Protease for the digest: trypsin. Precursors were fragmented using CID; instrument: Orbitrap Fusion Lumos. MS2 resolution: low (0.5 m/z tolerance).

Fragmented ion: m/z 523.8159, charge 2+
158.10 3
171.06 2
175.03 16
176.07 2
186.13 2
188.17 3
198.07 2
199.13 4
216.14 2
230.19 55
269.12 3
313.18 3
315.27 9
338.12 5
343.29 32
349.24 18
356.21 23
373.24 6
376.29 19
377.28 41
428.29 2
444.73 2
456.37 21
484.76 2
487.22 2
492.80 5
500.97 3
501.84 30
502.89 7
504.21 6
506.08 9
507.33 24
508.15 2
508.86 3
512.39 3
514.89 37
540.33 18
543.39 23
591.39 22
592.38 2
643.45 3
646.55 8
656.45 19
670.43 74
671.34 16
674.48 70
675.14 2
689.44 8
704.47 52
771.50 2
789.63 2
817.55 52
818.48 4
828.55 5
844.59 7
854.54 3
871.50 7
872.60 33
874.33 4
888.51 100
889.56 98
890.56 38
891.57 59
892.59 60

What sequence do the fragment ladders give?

Precursor at m/z 523.8159 and 2+, hence neutral mass 1045.617 Da.

The y-ion series, read from the C-terminus, with a start of 19.018 (water plus a proton):
y1 175.03: +156.01 = R
y3 373.24: +198.21 = maybe P + T, or V + V; order not shown
y4 504.21: +130.97 = M
y5 591.39: +87.18 = S
y6 704.47: +113.08 = L/I
Step from the last y ion to MH+: 342.15 = L/I with the terminal +229.16

From a start of one proton (1.007), the b ions read from the N-terminal end:
b1 343.29: +342.28 = L/I with the terminal +229.16
b2 456.37: +113.08 = L/I
b3 543.39: +87.02 = S
b4 674.48: +131.09 = M
b5 771.50: +97.02 = P
b6 872.60: +101.10 = T
MH+ minus water minus the last b ion: 156.01 = R

The peptide matched here is [+229.1629]-LLSMPTR; its mass is calculated as 1045.616 Da. Caveat: nothing in these steps tells L from I.

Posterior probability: 0.99
Peak labels:
158.10 y1-NH3
175.03 y1
315.27 a1
343.29 b1
356.21 y3-NH3
373.24 y3
456.37 b2
487.22 y4-NH3
504.21 y4
514.89 prec-H2O^2+
543.39 b3
591.39 y5
592.38 y5 isotope
646.55 a4
656.45 b4-H2O
674.48 b4
704.47 y6
771.50 b5
844.59 a6
854.54 b6-H2O
872.60 b6